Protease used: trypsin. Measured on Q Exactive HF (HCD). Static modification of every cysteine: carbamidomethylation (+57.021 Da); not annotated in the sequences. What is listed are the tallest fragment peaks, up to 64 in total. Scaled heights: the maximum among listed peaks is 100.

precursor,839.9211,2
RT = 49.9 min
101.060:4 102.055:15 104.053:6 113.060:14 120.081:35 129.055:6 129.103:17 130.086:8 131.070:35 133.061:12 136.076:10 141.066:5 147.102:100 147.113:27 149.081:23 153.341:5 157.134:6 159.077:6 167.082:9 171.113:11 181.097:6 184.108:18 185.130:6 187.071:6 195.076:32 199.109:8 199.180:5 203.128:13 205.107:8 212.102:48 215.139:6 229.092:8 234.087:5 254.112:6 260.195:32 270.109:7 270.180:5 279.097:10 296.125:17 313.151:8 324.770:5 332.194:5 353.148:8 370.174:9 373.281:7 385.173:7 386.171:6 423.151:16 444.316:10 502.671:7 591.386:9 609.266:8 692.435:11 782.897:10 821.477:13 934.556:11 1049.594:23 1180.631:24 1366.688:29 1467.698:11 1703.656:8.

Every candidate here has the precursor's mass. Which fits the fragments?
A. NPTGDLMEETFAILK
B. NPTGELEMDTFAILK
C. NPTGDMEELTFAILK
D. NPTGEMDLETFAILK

D - NPTGEMDLETFAILK.

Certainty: 0.99
Fragment assignments:
m/z 147.113: y_1
m/z 260.195: y_2
m/z 373.281: y_3
m/z 444.316: y_4
m/z 591.386: y_5
m/z 692.435: y_6
m/z 821.477: y_7
m/z 934.556: y_8
m/z 1049.594: y_9
m/z 1180.631: y_10
m/z 1366.688: y_12
m/z 782.897: y_14²⁺
m/z 212.102: b_2
m/z 313.151: b_3
m/z 370.174: b_4
m/z 129.103: y_1-H2O
m/z 130.086: y_1-NH3
m/z 195.076: b_2-NH3
m/z 296.125: b_3-NH3
m/z 353.148: b_4-NH3
m/z 184.108: a_2
m/z 141.066: internal TG-H2O
m/z 157.134: internal AI-CO
m/z 159.077: internal TG
m/z 171.113: internal PT-CO
m/z 181.097: internal PT-H2O
m/z 185.130: internal AI
m/z 187.071: internal GE
m/z 199.109: internal PT
m/z 332.194: internal FAI
m/z 385.173: internal PTGE
m/z 102.055: E immonium
m/z 104.053: M immonium
m/z 120.081: F immonium